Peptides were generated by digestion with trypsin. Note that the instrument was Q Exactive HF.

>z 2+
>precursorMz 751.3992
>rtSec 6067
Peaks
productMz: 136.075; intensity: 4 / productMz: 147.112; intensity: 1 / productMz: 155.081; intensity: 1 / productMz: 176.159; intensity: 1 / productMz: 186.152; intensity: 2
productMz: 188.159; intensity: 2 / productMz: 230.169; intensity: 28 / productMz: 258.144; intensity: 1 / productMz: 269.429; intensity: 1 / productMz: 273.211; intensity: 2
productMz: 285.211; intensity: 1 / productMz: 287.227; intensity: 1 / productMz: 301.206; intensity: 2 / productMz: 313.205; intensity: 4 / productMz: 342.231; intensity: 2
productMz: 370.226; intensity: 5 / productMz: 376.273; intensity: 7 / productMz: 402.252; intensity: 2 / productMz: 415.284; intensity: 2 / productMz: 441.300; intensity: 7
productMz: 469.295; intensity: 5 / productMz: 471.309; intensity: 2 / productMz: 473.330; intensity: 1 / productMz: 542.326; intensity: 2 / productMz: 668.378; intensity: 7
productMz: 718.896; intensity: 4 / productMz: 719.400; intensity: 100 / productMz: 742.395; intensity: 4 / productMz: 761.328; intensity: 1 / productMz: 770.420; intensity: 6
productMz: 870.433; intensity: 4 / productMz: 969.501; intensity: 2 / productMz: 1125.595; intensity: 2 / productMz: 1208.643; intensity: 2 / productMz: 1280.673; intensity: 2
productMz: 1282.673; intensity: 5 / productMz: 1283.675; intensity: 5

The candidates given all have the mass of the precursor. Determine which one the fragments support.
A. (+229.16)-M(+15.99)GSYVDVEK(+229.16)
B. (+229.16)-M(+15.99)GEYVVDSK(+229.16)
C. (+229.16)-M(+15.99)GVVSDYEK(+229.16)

Candidate C.

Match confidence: 0.99
Annotated peaks:
imm. Y 136.075
whole tag 230.169
b2-64 370.226
y1 376.273
b3-64 469.295
y3 668.378
b5 719.400
precursor-18^2+ 742.395
b6-64 770.420
y5 870.433
y6 969.501
y8 1125.595